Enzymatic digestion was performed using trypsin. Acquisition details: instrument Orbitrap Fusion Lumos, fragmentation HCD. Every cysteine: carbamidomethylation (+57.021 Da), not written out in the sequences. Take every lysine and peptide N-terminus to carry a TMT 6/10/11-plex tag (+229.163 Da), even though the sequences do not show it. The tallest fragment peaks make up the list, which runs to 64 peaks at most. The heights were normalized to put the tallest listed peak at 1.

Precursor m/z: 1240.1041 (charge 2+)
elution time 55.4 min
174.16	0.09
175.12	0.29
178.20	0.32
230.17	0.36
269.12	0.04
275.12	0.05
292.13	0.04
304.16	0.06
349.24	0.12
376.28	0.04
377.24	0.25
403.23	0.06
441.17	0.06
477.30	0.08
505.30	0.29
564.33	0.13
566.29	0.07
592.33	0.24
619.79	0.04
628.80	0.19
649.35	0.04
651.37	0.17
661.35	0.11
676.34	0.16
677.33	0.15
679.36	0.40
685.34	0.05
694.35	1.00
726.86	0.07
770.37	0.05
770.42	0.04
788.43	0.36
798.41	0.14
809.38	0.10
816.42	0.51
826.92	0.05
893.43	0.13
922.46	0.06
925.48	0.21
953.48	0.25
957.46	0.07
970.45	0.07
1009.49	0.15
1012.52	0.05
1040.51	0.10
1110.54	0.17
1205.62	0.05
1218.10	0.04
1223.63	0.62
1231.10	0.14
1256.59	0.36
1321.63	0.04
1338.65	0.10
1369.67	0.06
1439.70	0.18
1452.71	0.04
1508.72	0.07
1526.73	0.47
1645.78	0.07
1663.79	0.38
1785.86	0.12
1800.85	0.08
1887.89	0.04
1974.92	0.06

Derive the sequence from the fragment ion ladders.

The uncharged mass of the precursor at m/z 1240.1041 (2+) is 2478.194 Da.

y ladder, starting at 19.018 for water plus a proton, read from the C-terminus:
y1 175.12: +156.10 = R
y2 304.16: +129.04 = E
y3 403.23: +99.07 = V
y4 566.29: +163.06 = Y
y5 694.35: +128.06 = Q
y6 809.38: +115.03 = D
y7 922.46: +113.08 = L/I
y8 1009.49: +87.03 = S
y9 1110.54: +101.05 = T
y10 1223.63: +113.09 = L/I
y11 1338.65: +115.02 = D
y12 1439.70: +101.05 = T
y13 1526.73: +87.03 = S
y14 1663.79: +137.06 = H
y15 1800.85: +137.06 = H
y16 1887.89: +87.04 = S
y17 1974.92: +87.03 = S
MH+ - last y ion: 504.28 = tentatively F + Q, after taking off the terminal +229.16, order unknown

b series | from N-terminus | start H+ (1.007):
b1 377.24: +376.23 = F with the terminal +229.16
b2 505.30: +128.06 = Q
b3 592.33: +87.03 = S
b4 679.36: +87.03 = S
b5 816.42: +137.06 = H
b6 953.48: +137.06 = H
b7 1040.51: +87.03 = S
b9 1256.59: +216.08 = tentatively D + T, or E + S, order unknown
b10 1369.67: +113.08 = L/I
b? 1785.86: +416.19 = a gap (residues unknown)

The matching sequence is FQSSHHSTDITSLDQYVER, which has a calculated mass of 2478.198 Da. Telling L from I takes more than these masses.

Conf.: secure
Ion assignments: y1 (175.12); whole tag (230.17); internal HH (275.12); internal QY (292.13); y2 (304.16); a1 (349.24); b1 (377.24); y3 (403.23); internal HSTD (441.17); a2 (477.30); b2 (505.30); a3 (564.33); y4 (566.29); b3 (592.33); b9-18^2 (619.79); b9^2 (628.80); a4 (651.37); b4-18 (661.35); y5-18 (676.34); y5-17 (677.33); b4 (679.36); b10^2 (685.34); y5 (694.35); b11-18^2 (726.86); b12-18^2 (770.37); a5 (788.43); b5-18 (798.41); y6 (809.38); b5 (816.42); b13-18^2 (826.92); b14^2 (893.43); y7 (922.46); a6 (925.48); b6 (953.48); b15^2 (957.46); y8 (1009.49); a7 (1012.52); b7 (1040.51); y9 (1110.54); y10-18 (1205.62); y10 (1223.63); precursor-18^2 (1231.10); b9 (1256.59); y11-17 (1321.63); y11 (1338.65); b10 (1369.67); y12 (1439.70); b11-18 (1452.71); y13-18 (1508.72); y13 (1526.73); y14-18 (1645.78); y14 (1663.79); b14 (1785.86); y15 (1800.85); y16 (1887.89); y17 (1974.92)